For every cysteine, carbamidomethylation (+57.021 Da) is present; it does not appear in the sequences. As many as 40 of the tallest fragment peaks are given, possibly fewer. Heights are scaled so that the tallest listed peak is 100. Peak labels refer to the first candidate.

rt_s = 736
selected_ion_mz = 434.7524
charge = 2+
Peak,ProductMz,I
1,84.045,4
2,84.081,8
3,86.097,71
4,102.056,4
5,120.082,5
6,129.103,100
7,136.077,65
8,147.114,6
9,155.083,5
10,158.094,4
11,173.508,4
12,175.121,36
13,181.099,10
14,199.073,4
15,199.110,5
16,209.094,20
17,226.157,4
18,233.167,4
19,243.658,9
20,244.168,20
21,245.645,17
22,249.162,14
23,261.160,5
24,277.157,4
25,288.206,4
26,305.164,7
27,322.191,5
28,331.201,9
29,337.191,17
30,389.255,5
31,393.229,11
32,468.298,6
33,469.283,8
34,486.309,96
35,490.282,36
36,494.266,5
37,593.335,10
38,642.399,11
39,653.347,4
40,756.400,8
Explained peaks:
175.121 y1
288.206 y2
389.255 y3
486.309 y4
243.658 y4++
642.399 y6
158.094 y1-NH3
468.298 y4-H2O
469.283 y4-NH3
209.094 b2-H2O
102.056 a1
199.110 a2
155.083 int. PG
84.045 imm E-H2O
86.097 imm L/I
ID: EPGVPTIR, 99%
PTMs: none | Molecular formula: C38H65N11O12 | Precursor mass error: +10.2 ppm | Intensity explained: 43% | Cleavages seen: 5 of 7 | Protein: Hypoxanthine-guanine phosphoribosyltransferase (HPT1, Q04178) | Protein positions: 53-60 | Taxon: Saccharomyces cerevisiae | Precursor neutral mass: 867.490 Da | Residues the ladder does not order: E1-P2, G3-V4

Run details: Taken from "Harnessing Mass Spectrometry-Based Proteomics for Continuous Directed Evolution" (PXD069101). The biological source of the sample is Saccharomyces cerevisiae. Conditions of this sample: method: nano C18 LC, Orbitrap Fusion DDA, label-free. Digestion was done with trypsin. MS2 fragmentation method: HCD.